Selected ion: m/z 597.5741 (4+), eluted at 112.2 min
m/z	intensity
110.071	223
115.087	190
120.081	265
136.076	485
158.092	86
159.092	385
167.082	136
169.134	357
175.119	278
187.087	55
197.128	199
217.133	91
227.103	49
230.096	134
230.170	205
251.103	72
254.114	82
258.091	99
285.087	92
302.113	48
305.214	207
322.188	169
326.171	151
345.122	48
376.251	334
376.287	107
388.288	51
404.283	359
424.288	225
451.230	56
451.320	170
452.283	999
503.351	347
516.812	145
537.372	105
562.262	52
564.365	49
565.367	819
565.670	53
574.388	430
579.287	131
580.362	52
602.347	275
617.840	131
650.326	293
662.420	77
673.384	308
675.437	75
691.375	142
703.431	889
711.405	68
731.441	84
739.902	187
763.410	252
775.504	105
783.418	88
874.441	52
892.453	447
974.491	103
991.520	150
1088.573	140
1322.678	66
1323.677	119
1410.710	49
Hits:
* [TMTpro]-FIPC[Carbamidomethyl]SPFSDYVYK[TMTpro]R - 99%
PTMs: a TMTpro tag on the N-terminus, carbamidomethylation on C4 and a TMTpro tag on K13; Calculated monoisotopic mass: 2386.2641 Da; Error: +1.3 ppm; Backbone bonds with an ion: 9 of 13; Protein: Dihydropyrimidinase-related protein 3 (DPYSL3, Q14195); Position in protein: 468-481; Measured neutral mass: 2386.267 Da; Order not shown by the fragments: S8-D9, Y10-K13
Labelled peaks:
mz,ion
452.283,b1
565.367,b2
136.076,immonium Y
175.119,y1
120.081,immonium F
424.288,a1
305.214,tag ion
739.902,y9^2
516.812,y5^2
691.375,y8^2
617.840,y7^2
537.372,a2
783.418,y10^2
158.092,y1-NH3
662.420,b3
345.122,internal PC[Carbamidomethyl]S

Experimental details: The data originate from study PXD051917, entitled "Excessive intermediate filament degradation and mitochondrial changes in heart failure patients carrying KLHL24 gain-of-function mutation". The sample was taken from Homo sapiens. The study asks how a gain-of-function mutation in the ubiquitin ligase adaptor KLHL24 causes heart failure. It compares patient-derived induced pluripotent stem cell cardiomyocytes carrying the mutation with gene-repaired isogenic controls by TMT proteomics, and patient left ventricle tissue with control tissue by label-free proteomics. Protein cleavage by trypsin. Instrument = Orbitrap Exploris 480; fragmentation = HCD.